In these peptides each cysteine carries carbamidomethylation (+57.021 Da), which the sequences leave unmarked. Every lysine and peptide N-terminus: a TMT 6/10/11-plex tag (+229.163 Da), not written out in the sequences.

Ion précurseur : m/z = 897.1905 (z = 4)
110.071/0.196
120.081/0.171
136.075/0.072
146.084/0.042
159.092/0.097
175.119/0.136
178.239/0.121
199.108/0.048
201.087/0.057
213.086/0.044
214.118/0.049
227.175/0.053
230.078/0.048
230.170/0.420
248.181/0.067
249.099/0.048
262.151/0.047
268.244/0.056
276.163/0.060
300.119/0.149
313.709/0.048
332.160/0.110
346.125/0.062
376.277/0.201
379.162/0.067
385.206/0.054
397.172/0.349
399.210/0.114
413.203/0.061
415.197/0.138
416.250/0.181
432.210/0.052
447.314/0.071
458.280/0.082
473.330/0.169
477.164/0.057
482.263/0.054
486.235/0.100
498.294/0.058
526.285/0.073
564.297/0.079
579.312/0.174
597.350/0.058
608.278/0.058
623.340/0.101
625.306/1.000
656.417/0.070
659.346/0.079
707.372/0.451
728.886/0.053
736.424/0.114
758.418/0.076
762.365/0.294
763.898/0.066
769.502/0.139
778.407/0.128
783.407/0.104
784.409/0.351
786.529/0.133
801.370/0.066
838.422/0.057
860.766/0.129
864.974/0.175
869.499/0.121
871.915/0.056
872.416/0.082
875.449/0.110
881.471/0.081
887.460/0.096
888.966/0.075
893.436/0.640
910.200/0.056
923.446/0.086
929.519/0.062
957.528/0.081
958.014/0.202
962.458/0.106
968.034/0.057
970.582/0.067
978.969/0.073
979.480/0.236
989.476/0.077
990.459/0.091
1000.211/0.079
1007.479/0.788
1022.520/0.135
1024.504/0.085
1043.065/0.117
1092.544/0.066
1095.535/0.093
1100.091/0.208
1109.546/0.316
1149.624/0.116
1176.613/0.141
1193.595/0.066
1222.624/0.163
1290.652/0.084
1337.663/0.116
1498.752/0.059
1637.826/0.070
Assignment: WYQADNPPSDLLLTEDEFLSFLHPEHSR
Match confidence: 0.99
Mods: only the fixed ones; Chemical formula: C161[13C]4H238N39[15N]O50; Calculated monoisotopic mass: 3584.7415 Da; Share of listed intensity explained: 55%; Source protein: 45 kDa calcium-binding protein (SDF4, A0ABI7Z9B6); Position in protein: 214-241; Organism: Felis catus; Order not shown by the fragments: P7-L12, L13-T14, E15-D16, E17-F18, P24-E25
Ion assignments:
y5 625.306
b6 1007.479
b5 893.436
b3 707.372
tag ion 230.170
internal-PPSD 397.172
y9 1109.546
y6 762.365
a6 979.480
imm(H) 110.071
b1 416.250
b2 579.312
imm(F) 120.081
y10 1222.624
internal-PSD 300.119
y1 175.119
y8 1022.520
b4 778.407
y3 399.210
y7 875.449
internal-PPSDLL 623.340
imm(W) 159.092
b6-NH3 990.459
y14²⁺ 13C 872.416
b6-H2O 989.476
y16²⁺ 978.969
internal-PSDLL 526.285
imm(Y) 136.075
internal-TED 346.125
internal-PSDL 413.203
y12 1498.752
y5-NH3 608.278
y14²⁺ 871.915
internal-LL 227.175
internal-DN 230.078
y2 262.151

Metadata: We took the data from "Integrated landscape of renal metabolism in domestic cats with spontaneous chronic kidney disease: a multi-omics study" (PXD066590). Sample origin: Felis catus. Digestion of the proteins employed trypsin. Instrument: Orbitrap Fusion Lumos.